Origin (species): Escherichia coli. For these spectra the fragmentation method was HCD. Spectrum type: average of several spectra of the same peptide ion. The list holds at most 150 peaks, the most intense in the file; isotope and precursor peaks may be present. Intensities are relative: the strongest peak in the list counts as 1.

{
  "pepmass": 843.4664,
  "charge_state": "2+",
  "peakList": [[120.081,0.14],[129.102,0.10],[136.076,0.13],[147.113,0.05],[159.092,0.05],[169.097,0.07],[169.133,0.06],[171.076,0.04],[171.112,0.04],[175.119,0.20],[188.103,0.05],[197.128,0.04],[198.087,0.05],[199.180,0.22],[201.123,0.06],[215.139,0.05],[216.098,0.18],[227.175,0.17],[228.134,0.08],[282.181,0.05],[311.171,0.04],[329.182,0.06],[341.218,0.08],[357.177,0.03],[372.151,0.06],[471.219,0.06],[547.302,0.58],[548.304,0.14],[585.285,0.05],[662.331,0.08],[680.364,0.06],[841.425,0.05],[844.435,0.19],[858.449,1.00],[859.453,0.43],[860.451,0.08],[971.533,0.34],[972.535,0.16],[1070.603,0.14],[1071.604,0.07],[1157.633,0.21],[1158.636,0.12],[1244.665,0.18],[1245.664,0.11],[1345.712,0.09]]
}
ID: ILNTSSVIPVDGLCVR
Estimated confidence: 0.99
Formula: C73H128N20O23S; Calculated monoisotopic mass: 1684.9182 Da; Explained intensity: 81%; Bond coverage: 10 of 15
Assigned peaks:
| m/z | ion |
|---|---|
| 169.13 | PV-CO internal |
| 171.11 | GL internal |
| 175.12 | y1 |
| 188.10 | NT-CO internal |
| 197.13 | PV internal |
| 198.09 | NT-H2O internal |
| 199.18 | a2 |
| 216.10 | NT internal |
| 227.18 | b2 |
| 228.13 | LN internal |
| 311.17 | LNT-H2O internal |
| 329.18 | LNT internal |
| 341.22 | b3 |
| 547.30 | y5 |
| 548.30 | y5 iso1 |
| 662.33 | y6 |
| 841.43 | y8-NH3 |
| 858.45 | y8 |
| 859.45 | y8 iso1 |
| 860.45 | y8 iso2 |
| 971.53 | y9 |
| 972.54 | y9 iso1 |
| 1070.60 | y10 |
| 1071.60 | y10 iso1 |
| 1157.63 | y11 |
| 1158.64 | y11 iso1 |
| 1244.67 | y12 |
| 1245.66 | y12 iso1 |
| 1345.71 | y13 |